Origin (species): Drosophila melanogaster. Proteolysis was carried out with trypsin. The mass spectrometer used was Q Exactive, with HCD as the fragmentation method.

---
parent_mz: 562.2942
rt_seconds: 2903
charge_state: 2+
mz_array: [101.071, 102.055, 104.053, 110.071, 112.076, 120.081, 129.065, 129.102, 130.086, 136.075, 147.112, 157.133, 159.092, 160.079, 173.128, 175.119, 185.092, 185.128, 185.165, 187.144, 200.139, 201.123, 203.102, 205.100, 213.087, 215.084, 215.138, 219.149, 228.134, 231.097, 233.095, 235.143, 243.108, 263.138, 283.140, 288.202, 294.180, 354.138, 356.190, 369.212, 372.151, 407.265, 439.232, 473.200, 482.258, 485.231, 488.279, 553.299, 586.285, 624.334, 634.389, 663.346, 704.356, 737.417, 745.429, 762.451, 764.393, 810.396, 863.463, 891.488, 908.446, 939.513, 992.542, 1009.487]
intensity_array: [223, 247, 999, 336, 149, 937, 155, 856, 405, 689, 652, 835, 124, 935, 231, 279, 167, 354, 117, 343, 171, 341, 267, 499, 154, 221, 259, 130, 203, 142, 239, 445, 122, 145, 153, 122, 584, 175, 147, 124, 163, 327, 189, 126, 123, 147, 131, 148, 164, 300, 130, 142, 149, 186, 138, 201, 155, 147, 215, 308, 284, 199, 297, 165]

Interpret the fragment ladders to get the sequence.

Precursor: m/z 562.2942; charge: 2+; neutral mass: 1122.574 Da.

In the y series, reading runs from the C-terminus and begins at water plus a proton (19.018):
y1 147.112: +128.094 = K
y2 294.180: +147.068 = F
y3 407.265: +113.085 = L/I
y5 634.389: +227.124 = tentatively A + R, or L/I + N, or Q + V, order unknown
y6 762.451: +128.062 = Q
y7 891.488: +129.037 = E
y8 992.542: +101.054 = T
Step from the last y ion to MH+: 131.04 = M

From these steps alone: MTEQ[gap 227.124]LFK. Read L as L or I.

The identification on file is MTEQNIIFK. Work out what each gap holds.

NI accounts for the 227.124 gap (calc. 227.127).
Peptide mass: 1122.574 Da (calculated).

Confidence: 99%
Assigned peaks:
147.112 y1
294.180 y2
407.265 y3
634.389 y5
762.451 y6
891.488 y7
992.542 y8
233.095 b2
129.102 y1-H2O
130.086 y1-NH3
745.429 y6-NH3
215.084 b2-H2O
205.100 a2
354.138 internal-EQN-H2O
356.190 internal-QNI
372.151 internal-EQN
473.200 internal-TEQN
485.231 internal-EQNI
101.071 Q immonium
102.055 E immonium
104.053 M immonium
120.081 F immonium